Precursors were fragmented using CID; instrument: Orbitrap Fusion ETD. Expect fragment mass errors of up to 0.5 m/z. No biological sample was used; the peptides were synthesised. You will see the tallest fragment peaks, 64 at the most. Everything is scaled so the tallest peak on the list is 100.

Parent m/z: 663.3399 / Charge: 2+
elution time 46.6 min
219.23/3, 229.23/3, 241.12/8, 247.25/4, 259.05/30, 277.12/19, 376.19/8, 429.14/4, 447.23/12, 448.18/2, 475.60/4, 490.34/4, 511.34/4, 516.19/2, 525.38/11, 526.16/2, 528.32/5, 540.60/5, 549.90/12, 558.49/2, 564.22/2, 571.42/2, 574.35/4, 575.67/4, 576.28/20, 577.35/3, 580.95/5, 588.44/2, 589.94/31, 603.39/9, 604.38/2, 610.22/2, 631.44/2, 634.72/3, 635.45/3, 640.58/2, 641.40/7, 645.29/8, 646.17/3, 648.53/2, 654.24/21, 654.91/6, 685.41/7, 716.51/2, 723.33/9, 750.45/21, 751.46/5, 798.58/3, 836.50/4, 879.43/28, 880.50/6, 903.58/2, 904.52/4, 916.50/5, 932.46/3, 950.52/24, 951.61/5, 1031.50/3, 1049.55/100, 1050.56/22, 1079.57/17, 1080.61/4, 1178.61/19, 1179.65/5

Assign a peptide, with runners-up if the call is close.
{"FVDKLFEAVEE": "99%"}

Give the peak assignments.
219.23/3 [a2], 229.23/3 [b2-H2O], 241.12/8 [?], 247.25/4 [b2], 259.05/30 [y2-H2O], 277.12/19 [y2], 376.19/8 [y3], 429.14/4 [y4-H2O], 447.23/12 [y4], 448.18/2 [y4 iso1], 475.60/4 [?], 490.34/4 [b4], 511.34/4 [?], 516.19/2 [?], 525.38/11 [b9++], 526.16/2 [?], 528.32/5 [?], 540.60/5 [?], 549.90/12 [?], 558.49/2 [?], 564.22/2 [?], 571.42/2 [?], 574.35/4 [?], 575.67/4 [?], 576.28/20 [y5], 577.35/3 [y5 iso1], 580.95/5 [?], 588.44/2 [?], 589.94/31 [y10++ or b10++], 603.39/9 [b5], 604.38/2 [b5 iso1], 610.22/2 [?], 631.44/2 [?], 634.72/3 [?], 635.45/3 [?], 640.58/2 [?], 641.40/7 [?], 645.29/8 [?], 646.17/3 [?], 648.53/2 [?], 654.24/21 [parent-H2O++], 654.91/6 [?], 685.41/7 [?], 716.51/2 [?], 723.33/9 [y6], 750.45/21 [b6], 751.46/5 [b6 iso1], 798.58/3 [?], 836.50/4 [y7], 879.43/28 [b7], 880.50/6 [b7 iso1], 903.58/2 [?], 904.52/4 [?], 916.50/5 [?], 932.46/3 [b8-H2O], 950.52/24 [b8], 951.61/5 [b8 iso1], 1031.50/3 [b9-H2O], 1049.55/100 [b9], 1050.56/22 [b9 iso1], 1079.57/17 [y9], 1080.61/4 [y9 iso1], 1178.61/19 [y10 or b10], 1179.65/5 [?]

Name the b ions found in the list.
b2, b4, b5, b6, b7, b8 and b9.